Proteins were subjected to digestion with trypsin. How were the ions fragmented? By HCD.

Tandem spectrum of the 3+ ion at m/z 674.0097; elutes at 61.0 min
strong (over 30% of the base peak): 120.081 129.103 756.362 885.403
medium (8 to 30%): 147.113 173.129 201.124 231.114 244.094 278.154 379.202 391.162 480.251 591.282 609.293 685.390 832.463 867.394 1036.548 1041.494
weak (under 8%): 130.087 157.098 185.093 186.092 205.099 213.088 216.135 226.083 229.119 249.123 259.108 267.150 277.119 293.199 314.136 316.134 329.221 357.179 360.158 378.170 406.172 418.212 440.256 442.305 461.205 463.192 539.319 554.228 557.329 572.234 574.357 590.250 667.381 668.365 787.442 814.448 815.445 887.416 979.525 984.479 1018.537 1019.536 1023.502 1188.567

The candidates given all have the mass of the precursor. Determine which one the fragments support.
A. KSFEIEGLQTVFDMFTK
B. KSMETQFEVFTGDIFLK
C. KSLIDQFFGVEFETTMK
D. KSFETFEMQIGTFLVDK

Answer: C (KSLIDQFFGVEFETTMK).

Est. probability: 0.99
Ions assigned: 120.081 (immonium F), 129.103 (y1-H2O), 130.087 (y1-NH3), 147.113 (y1), 157.098 (internal GV), 173.129 (internal SL-CO), 201.124 (internal SL), 205.099 (internal FG), 216.135 (b2), 229.119 (internal ID), 244.094 (internal DQ), 249.123 (internal EF-CO), 259.108 (internal EF-H2O), 277.119 (internal EF), 278.154 (y2), 329.221 (b3), 357.179 (internal IDQ), 360.158 (internal FET-H2O), 378.170 (internal FET), 379.202 (y3), 391.162 (internal DQF), 442.305 (b4), 480.251 (y4), 539.319 (b5-H2O), 557.329 (b5), 591.282 (y5-H2O), 609.293 (y5), 667.381 (b6-H2O), 668.365 (b6-NH3), 685.390 (b6), 756.362 (y6), 814.448 (b7-H2O), 832.463 (b7), 867.394 (y7-H2O), 885.403 (y7), 979.525 (b8), 984.479 (y8), 1018.537 (b9-H2O), 1036.548 (b9), 1041.494 (y9), 1188.567 (y10)